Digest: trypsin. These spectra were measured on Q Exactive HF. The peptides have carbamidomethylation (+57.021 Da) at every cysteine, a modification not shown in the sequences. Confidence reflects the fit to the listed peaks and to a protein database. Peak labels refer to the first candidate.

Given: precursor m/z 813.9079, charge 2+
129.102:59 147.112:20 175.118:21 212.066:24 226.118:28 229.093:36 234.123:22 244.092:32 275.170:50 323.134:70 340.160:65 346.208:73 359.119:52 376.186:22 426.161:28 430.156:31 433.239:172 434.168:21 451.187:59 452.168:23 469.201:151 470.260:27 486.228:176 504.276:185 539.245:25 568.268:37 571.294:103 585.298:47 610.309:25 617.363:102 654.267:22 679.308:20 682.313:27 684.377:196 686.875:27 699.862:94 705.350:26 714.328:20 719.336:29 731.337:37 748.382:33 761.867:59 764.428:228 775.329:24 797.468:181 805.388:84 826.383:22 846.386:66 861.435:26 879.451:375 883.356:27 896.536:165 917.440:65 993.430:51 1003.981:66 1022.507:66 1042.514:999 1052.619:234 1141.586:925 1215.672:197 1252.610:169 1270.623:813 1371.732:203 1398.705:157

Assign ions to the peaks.
- 147.112: y(1)+
- 275.170: y(3)+
- 346.208: y(4)+
- 433.239: y(5)+
- 504.276: y(6)+
- 617.363: y(7)+
- 764.428: y(8)+
- 879.451: y(9)+
- 1042.514: y(10)+
- 1141.586: y(11)+
- 571.294: y(11)++
- 1270.623: y(12)+
- 1398.705: y(13)+
- 699.862: y(13)++
- 229.093: b(2)+
- 486.228: b(4)+
- 585.298: b(5)+
- 705.350: b(13)++
- 129.102: y(1)-H2O+
- 861.435: y(9)-H2O+
- 1252.610: y(12)-H2O+
- 748.382: y(14)-NH3++
- 212.066: b(2)-NH3+
- 340.160: b(3)-NH3+
- 469.201: b(4)-NH3+
- 568.268: b(5)-NH3+
- 731.337: b(6)-NH3+
- 993.430: b(8)-NH3+
- 805.388: precursor-NH3++
- 376.186: int(DFL)
- 539.245: int(YDFL)

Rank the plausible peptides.
NNKEVYDFLASAGAK
How sure: confident, 99%

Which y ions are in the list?
y1, y3, y4, y5, y6, y7, y8, y9, y10, y11, y12 and y13.

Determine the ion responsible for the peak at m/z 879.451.
Assignment for m/z 879.451: y(9)+, i.e. the last 9 residues (DFLASAGAK), charge 1+.

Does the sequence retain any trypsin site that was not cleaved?
After K3; 1 in total.